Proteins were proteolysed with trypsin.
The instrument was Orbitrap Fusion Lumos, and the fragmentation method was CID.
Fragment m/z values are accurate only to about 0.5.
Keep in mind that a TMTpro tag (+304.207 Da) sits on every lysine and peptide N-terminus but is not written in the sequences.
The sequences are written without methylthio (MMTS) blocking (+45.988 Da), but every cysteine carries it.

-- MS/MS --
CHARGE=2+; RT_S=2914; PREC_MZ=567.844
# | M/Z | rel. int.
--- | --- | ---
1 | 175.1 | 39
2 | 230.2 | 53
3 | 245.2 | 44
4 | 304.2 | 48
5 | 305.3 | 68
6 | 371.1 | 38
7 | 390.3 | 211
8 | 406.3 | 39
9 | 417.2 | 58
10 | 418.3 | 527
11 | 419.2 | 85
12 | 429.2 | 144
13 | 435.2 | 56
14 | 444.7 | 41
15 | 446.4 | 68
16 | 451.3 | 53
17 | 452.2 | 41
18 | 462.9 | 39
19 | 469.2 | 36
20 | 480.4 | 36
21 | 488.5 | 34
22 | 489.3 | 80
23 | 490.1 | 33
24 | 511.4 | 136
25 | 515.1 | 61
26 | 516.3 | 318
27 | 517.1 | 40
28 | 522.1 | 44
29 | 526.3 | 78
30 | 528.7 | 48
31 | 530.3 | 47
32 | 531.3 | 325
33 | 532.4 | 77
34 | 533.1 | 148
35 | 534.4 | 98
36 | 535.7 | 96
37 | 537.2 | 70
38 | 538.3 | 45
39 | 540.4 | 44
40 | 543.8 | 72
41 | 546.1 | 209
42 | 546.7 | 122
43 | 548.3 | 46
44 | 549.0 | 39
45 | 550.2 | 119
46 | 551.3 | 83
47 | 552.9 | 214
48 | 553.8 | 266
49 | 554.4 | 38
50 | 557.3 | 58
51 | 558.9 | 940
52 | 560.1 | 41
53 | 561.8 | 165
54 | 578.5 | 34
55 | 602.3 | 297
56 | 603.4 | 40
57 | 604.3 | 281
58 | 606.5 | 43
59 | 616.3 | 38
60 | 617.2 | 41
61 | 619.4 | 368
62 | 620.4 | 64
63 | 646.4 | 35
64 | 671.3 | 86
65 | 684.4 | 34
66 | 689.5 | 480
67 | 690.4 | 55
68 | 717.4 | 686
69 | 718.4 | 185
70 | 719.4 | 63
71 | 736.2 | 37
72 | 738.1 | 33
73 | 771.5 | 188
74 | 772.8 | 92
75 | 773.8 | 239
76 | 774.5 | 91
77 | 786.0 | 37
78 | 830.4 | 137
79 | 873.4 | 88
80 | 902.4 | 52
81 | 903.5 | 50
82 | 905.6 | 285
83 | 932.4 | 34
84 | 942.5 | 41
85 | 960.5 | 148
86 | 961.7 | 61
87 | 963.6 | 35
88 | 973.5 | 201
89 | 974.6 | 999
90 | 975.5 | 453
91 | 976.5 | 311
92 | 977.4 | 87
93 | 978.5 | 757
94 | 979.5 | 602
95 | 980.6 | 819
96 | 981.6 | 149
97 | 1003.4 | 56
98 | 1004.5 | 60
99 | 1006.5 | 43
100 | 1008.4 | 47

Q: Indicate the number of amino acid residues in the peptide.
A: 8 amino acid residues.

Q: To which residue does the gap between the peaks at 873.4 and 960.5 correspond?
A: The spacing comes out at 87.1. That corresponds to serine (S), residue mass 87.0.

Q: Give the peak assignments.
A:
m/z 175.1: y1
m/z 390.3: a1
m/z 418.3: b1
m/z 419.2: b1 isotope
m/z 515.1: y5-H2O
m/z 531.3: b2
m/z 532.4: b2 isotope
m/z 533.1: y5
m/z 558.9: parent-H2O^2
m/z 602.3: b3
m/z 603.4: b3 isotope
m/z 604.3: y6
m/z 671.3: b4-H2O
m/z 689.5: b4
m/z 690.4: b4 isotope
m/z 717.4: y7
m/z 718.4: y7 isotope
m/z 873.4: b6
m/z 942.5: b7-H2O
m/z 960.5: b7
m/z 961.7: b7 isotope

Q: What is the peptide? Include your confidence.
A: LLASPSSR
P(correct): 99%
Could also be: none close

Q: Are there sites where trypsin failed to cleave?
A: Missed cleavages: none.

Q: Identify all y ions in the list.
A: y1, y5, y6 and y7.

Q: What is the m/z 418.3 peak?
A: That's b1 at m/z 418.3, in other words the first residue (L), charge 1+.